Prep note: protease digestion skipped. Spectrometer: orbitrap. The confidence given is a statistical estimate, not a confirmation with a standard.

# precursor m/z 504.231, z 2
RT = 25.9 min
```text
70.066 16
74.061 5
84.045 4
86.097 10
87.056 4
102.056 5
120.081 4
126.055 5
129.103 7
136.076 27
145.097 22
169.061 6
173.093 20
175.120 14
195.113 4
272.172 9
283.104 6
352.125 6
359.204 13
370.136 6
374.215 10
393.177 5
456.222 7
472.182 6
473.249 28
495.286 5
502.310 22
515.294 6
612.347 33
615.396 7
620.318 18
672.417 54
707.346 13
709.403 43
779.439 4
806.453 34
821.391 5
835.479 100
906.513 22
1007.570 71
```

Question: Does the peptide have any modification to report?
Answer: None.

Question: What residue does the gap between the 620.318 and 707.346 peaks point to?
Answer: The spacing of 87.028 matches serine (S), whose residue mass is 87.032.

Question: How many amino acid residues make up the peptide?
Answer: It has 9 residues.

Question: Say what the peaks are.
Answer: 175.120 -> y1 +R | 272.172 -> y2 +P | 359.204 -> y3 +S | 473.249 -> y4 +N | 620.318 -> y5 +F | 707.346 -> y6 +S | 821.391 -> y7 +N | 456.222 -> y4-NH3 | 169.061 -> b2-H2O | 283.104 -> b3-H2O | 370.136 -> b4-H2O | 102.056 -> a1 | 70.066 -> immonium P | 84.045 -> immonium E-H2O | 87.056 -> immonium N | 120.081 -> immonium F

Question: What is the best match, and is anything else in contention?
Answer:
1. EGNSFNSPR (0.99)
Further peaks fit a co-eluting peptide: TAYGIKAQR (2+), giving 173.093 -> b2 | 374.215 -> y3 | 393.177 -> b4 | 502.310 -> y4 | 615.396 -> y5 | 672.417 -> y6 | 835.479 -> y7 | 906.513 -> y8